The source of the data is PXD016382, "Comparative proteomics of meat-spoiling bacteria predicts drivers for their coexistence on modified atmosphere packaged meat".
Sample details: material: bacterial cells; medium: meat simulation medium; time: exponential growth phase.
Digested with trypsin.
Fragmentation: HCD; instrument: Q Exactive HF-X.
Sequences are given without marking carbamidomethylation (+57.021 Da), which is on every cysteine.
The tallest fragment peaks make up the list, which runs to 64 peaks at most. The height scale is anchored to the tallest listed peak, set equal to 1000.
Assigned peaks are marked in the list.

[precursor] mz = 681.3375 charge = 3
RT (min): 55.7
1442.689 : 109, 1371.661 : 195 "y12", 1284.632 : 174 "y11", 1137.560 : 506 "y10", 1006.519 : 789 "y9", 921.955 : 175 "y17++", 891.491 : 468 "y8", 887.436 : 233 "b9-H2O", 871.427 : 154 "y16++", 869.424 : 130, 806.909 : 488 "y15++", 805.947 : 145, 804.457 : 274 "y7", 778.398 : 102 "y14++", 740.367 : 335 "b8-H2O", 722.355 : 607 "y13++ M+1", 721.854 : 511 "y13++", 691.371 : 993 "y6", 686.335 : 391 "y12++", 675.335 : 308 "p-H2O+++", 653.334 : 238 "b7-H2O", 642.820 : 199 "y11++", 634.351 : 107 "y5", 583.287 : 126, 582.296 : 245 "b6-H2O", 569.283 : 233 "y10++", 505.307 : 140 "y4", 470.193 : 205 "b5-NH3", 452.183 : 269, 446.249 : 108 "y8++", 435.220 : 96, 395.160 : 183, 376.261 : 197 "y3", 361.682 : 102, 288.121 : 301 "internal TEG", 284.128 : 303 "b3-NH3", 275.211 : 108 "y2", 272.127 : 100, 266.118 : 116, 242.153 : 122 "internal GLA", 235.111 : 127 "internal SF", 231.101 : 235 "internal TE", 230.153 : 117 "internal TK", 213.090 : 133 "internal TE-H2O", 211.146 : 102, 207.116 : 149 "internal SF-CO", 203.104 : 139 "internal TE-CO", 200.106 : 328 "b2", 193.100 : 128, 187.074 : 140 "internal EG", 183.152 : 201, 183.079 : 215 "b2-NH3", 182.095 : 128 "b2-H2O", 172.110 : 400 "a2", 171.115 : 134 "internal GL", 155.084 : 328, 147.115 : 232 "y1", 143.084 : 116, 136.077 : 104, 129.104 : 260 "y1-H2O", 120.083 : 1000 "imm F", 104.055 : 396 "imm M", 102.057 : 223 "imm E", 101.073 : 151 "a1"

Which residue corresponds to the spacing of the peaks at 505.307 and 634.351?
Gap 129.044: glutamate (E), residue mass 129.043.

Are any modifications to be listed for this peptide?
None to report.

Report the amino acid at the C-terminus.
Lysine, symbol K.

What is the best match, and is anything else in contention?
QATEGLASFMDSLGEETKK
Probability: 99%
Close rivals: none in contention